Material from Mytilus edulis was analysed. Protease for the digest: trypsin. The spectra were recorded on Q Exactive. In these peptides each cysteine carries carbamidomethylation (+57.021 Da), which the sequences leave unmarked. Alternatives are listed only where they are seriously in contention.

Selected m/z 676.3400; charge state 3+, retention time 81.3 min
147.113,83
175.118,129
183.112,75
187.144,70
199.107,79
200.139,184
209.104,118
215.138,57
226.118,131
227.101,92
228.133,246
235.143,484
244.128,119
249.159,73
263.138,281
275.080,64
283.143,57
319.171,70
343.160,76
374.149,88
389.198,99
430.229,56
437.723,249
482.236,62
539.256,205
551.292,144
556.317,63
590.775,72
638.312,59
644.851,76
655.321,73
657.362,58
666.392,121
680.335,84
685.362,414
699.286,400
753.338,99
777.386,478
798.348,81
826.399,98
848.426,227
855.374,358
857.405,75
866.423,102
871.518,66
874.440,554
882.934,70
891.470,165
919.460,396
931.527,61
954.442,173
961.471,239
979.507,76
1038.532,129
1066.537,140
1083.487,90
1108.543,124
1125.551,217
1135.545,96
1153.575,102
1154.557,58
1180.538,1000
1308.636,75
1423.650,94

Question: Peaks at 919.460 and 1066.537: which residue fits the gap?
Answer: The two peaks differ by 147.077; this matches phenylalanine (F), residue mass 147.068.

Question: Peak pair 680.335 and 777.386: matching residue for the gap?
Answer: Observed 97.051, residue mass 97.053, matched to proline (P).

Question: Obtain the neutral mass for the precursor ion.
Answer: 2025.998 Da, from (m/z − 1.00728) × 3.

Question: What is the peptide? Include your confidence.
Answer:
* RQATVEYAFSPPESFAAR (prob. 99%)

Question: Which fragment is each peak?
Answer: y1 175.118; y7++ 389.198; y8++ 437.723; y5 551.292; b5 556.317; y6 680.335; b6 685.362; y7 777.386; b7 848.426; y8-NH3 857.405; y8 874.440; a8 891.470; b8 919.460; y9 961.471; a9 1038.532; b9 1066.537; y10 1108.543; b10-H2O 1135.545

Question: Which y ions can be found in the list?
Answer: y1, y5, y6, y7, y8, y9 and y10.